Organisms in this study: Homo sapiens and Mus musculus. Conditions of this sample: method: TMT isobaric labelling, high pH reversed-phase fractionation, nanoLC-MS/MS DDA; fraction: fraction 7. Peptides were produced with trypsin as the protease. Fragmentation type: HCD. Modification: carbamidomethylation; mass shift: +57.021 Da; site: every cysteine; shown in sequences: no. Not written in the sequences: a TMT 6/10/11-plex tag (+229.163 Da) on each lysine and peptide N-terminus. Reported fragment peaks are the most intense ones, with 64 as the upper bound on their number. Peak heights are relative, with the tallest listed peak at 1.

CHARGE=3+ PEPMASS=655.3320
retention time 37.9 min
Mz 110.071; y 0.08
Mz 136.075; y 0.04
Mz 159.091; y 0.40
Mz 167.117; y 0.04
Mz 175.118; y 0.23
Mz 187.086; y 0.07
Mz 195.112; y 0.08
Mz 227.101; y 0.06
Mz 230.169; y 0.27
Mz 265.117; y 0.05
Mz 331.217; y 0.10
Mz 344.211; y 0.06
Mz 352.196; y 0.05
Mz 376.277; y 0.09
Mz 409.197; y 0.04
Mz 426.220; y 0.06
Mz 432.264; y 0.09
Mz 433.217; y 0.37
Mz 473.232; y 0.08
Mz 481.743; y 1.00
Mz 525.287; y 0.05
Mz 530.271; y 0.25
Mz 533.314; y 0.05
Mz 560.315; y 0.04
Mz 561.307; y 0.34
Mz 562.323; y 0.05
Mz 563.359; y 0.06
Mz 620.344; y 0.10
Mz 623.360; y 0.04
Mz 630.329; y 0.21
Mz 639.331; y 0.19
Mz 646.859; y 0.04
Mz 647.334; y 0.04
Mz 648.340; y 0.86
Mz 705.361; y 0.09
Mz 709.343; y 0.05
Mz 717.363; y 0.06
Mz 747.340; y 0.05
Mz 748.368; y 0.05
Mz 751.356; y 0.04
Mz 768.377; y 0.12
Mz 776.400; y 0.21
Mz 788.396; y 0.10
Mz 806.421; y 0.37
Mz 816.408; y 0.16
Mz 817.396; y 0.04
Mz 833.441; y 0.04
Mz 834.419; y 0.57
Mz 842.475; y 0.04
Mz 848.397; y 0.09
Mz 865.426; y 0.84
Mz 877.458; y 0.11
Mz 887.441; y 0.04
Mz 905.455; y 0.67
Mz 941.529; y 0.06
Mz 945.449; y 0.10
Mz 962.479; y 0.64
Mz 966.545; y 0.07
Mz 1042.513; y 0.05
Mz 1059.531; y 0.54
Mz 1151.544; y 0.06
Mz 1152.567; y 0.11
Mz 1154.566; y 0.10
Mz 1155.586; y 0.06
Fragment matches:
Imm-H: 110.07
Imm-W: 159.09
int PP-CO: 167.12
y(1)+: 175.12
int PP: 195.11
int PE: 227.10
intact tag: 230.17
b(1)+: 331.22
y(3)-NH3+: 409.20
y(3)+: 426.22
b(2)+: 432.26
y(7)++: 433.22
y(8)-NH3++: 473.23
y(8)++: 481.74
y(4)+: 525.29
y(9)++: 530.27
a(3)+: 533.31
b(3)+: 561.31
a(4)+: 620.34
b(4)-H2O+: 630.33
y(5)+: 639.33
b(4)+: 648.34
y(6)+: 768.38
a(5)+: 806.42
b(5)-H2O+: 816.41
b(5)+: 834.42
y(7)-NH3+: 848.40
y(7)+: 865.43
a(6)+: 877.46
b(6)-H2O+: 887.44
b(6)+: 905.46
y(8)-NH3+: 945.45
y(8)+: 962.48
y(9)-NH3+: 1042.51
y(9)+: 1059.53
Peptide call: TTESWAPPPENVNHR
How sure: 99%
PTMs: only the fixed ones
Elemental formula: C83[13C]4H131N24[15N]O27
Calculated mass: 1962.9751 Da
Error: -0.5 ppm
Intensity explained: 83%
Protein: Ribonuclease 3 (Drosha, Q5HZJ0)
Location: 339-353
Protein's organism: Mus musculus
Neutral mass: 1962.974 Da